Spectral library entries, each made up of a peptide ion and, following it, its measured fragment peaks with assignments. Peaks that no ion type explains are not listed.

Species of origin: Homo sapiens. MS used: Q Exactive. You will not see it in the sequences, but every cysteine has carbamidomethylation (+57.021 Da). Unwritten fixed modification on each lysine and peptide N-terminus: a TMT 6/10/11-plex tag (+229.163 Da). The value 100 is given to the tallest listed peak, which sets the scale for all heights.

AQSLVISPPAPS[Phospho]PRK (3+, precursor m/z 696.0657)
<pre>
230.170  100 (cleaved tag)
266.150  8 (int PPA)
273.213  11 (a1)
301.208  21 (b1)
315.219  34 (y3²⁺)
376.276  61 (y1)
398.256  30 (y5-H3PO4²⁺)
429.267  13 (b2)
516.298  19 (b3)
530.828  11 (y8-H3PO4²⁺)
601.391  7 (a4)
629.384  42 (b4)
663.407  14 (precursor-H3PO4³⁺)
728.451  41 (b5)
795.507  8 (y5-H3PO4)
841.536  18 (b6)
928.566  22 (b7)
963.597  8 (y7-H3PO4)
1060.647  11 (y8-H3PO4)
1147.681  8 (y9-H3PO4)
</pre>
Estimated probability: 0.99

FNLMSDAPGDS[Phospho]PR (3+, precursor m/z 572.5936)
<pre>
104.053  92 (imm(M))
120.081  15 (imm(F))
155.081  10 (int PG)
175.119  26 (y1)
203.066  12 (int SD)
230.170  41 (cleaved tag)
254.161  5 (y2-H2O)
255.145  5 (y2-NH3)
272.171  92 (y2)
341.193  10 (y3-H3PO4)
377.238  15 (b1)
456.220  7 (y4-H3PO4)
463.285  7 (a2)
491.281  66 (b2)
513.242  23 (y5-H3PO4)
576.370  35 (a3)
604.365  100 (b3)
610.294  64 (y6-H3PO4)
611.219  9 (y5)
681.331  9 (y7-H3PO4)
708.271  10 (y6)
735.406  12 (b4)
937.464  14 (b6)
</pre>
Estimated probability: 0.99